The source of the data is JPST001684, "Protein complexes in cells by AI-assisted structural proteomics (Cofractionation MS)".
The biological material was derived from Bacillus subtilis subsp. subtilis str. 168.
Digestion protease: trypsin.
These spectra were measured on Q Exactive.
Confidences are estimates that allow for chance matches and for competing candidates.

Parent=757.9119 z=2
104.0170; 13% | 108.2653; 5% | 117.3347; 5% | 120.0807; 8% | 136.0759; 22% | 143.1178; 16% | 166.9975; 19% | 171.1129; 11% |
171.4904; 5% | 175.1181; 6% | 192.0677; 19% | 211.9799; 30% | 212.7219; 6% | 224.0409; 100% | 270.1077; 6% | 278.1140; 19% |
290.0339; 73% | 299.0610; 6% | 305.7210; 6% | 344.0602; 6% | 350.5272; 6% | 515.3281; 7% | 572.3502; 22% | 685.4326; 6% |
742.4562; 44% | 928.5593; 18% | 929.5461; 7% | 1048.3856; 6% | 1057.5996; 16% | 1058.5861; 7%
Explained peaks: 175.12 -> y1 | 515.33 -> y5 | 572.35 -> y6 | 685.43 -> y7 | 742.46 -> y8 | 928.56 -> y10 | 1057.60 -> y11 | 171.11 -> b2 | 143.12 -> a2
Match: GLDTAESVGIGGAIVR (confidence 99%)
Modifications: none
Explained intensity: 28%
Bond coverage: 8 of 15
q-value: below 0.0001
Protein match: 1,4-dihydroxy-2-naphthoate octaprenyltransferase (menA, P39582)
Position in protein: 82-97
Organism: Bacillus subtilis
Observed mass: 1513.809 Da
Order taken from the database: G1-L2, D3-A5, S7-V8, G12-V15